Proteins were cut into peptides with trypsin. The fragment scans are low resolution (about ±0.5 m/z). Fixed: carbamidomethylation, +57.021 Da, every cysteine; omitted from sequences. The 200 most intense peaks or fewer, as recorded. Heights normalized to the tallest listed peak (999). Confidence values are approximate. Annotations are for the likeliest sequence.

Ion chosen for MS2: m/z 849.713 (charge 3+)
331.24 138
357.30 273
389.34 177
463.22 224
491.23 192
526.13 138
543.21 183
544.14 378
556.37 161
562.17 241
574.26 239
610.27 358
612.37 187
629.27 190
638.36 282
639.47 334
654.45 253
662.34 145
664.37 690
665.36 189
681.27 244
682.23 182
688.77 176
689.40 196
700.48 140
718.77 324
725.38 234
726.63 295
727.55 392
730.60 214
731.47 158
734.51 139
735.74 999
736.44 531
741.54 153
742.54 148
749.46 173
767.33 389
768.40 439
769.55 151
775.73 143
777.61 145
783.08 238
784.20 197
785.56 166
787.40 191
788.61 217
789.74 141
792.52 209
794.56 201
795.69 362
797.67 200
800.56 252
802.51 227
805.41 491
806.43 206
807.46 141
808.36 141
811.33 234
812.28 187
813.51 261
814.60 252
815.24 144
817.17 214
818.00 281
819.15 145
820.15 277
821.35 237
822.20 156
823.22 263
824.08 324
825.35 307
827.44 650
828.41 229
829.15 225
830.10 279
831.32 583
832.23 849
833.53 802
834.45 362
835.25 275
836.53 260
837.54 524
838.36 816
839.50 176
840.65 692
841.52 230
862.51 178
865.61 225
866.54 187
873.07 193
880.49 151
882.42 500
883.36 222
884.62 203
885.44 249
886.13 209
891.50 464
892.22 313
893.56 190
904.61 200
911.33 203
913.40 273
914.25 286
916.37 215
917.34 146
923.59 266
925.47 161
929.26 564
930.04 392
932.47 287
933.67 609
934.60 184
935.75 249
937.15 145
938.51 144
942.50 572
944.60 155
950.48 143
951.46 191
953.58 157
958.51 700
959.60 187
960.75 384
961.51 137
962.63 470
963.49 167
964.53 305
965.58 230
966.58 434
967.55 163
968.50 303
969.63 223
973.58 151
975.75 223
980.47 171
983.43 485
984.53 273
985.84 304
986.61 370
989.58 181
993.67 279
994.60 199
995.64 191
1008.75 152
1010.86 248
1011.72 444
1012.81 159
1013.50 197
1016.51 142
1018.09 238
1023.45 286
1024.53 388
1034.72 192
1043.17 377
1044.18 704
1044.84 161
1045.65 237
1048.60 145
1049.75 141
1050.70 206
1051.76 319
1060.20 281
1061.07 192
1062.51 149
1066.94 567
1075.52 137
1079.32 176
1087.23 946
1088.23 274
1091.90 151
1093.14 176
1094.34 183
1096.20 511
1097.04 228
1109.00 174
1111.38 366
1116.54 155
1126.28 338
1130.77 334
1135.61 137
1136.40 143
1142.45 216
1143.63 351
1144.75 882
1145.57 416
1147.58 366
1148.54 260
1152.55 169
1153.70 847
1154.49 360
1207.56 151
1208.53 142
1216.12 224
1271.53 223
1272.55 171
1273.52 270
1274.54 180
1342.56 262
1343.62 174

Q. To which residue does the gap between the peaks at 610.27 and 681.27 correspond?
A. The observed gap, 71.00, agrees with the residue mass of alanine (A), 71.04.

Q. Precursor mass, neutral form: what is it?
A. Applying (m/z − 1.00728) × 3 yields 2546.117 Da.

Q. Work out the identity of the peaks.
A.
463.22	y4
610.27	y5
681.27	y6
768.40	y7
882.42	y8
983.43	y9
1111.38	y10
795.69	y14(2+)
942.50	y16(2+)
1096.20	y19(2+)
1153.70	y20(2+)
664.37	b6
827.44	b7
958.51	b8
1273.52	b11
718.77	b12(2+)
783.08	b13(2+)
833.53	b14(2+)
1043.17	b18(2+)
665.36	b6 M+1
769.55	y7 M+1
828.41	b7 M+1
883.36	y8 M+1
959.60	b8 M+1
984.53	y9 M+1

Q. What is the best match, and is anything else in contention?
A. IQDPPIYMEADYQTNSAFDSNK
Est. probability: 99%
Other candidates: nothing close

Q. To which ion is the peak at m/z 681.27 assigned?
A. Ion y6 is the peak at m/z 681.27: the last 6 residues (AFDSNK), charge 1+.

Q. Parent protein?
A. Mitochondria-eating protein C-terminal domain-containing protein (CGI_10002332, K1PU25), residues 725 to 746; number of other genes with the same peptide: 1.

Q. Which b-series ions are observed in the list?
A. b6, b7, b8, b11, b12, b13, b14 and b18.

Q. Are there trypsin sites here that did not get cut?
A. Zero.